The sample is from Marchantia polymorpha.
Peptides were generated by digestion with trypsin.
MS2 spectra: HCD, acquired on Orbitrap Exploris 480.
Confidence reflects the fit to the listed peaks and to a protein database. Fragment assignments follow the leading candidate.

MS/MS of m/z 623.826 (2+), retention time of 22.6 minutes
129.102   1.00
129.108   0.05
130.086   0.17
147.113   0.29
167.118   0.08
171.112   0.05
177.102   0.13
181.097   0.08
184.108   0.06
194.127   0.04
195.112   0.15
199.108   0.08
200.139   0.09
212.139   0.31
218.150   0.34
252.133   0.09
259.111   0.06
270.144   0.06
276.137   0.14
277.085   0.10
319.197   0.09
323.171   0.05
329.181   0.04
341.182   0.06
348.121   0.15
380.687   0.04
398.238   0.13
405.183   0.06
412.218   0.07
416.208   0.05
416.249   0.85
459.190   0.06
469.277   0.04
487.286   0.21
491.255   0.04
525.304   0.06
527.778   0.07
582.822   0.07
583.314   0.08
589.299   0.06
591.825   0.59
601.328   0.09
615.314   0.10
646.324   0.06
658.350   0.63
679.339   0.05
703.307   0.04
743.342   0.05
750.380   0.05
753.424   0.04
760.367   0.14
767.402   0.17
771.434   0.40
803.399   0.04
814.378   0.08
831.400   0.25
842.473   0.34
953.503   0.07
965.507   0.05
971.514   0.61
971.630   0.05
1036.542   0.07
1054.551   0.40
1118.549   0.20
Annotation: 147.11 y1, 218.15 y2, 319.20 y3, 416.25 y4, 487.29 y5, 601.33 y6, 658.35 y7, 771.43 y8, 842.47 y9, 971.51 y10, 1118.55 y11, 276.14 b2, 405.18 b3, 589.30 b5, 646.32 b6, 760.37 b7, 380.69 b7²⁺, 831.40 b8, 416.21 b8²⁺, 129.10 y1-H2O, 130.09 y1-NH3, 200.14 y2-H2O, 398.24 y4-H2O, 469.28 y5-H2O, 583.31 y6-H2O, 753.42 y8-H2O, 953.50 y10-H2O, 1054.55 y11-CH4SO, 212.14 b2-CH4SO, 259.11 b2-NH3, 341.18 b3-CH4SO, 412.22 b4-CH4SO, 459.19 b4-NH3, 525.30 b5-CH4SO, 743.34 b7-NH3, 767.40 b8-CH4SO, 814.38 b8-NH3, 965.51 b10-CH4SO, 1036.54 b11-CH4SO, 591.83 precursor-CH4SO²⁺, 615.31 precursor-NH3²⁺, 171.11 int(LG), 181.10 int(PT-H2O), 199.11 int(PT), 252.13 int(APT-H2O), 270.14 int(APT), 277.09 int(M[Oxidation]E), 348.12 int(M[Oxidation]EA)
Best candidate: KM[Oxidation]EALGNAPTAK, almost certain
Chemical formula: C52H91N15O18S
Calculated monoisotopic mass: 1245.6387 Da
Cleavages seen: 11 of 11
Residues the ladder does not order: none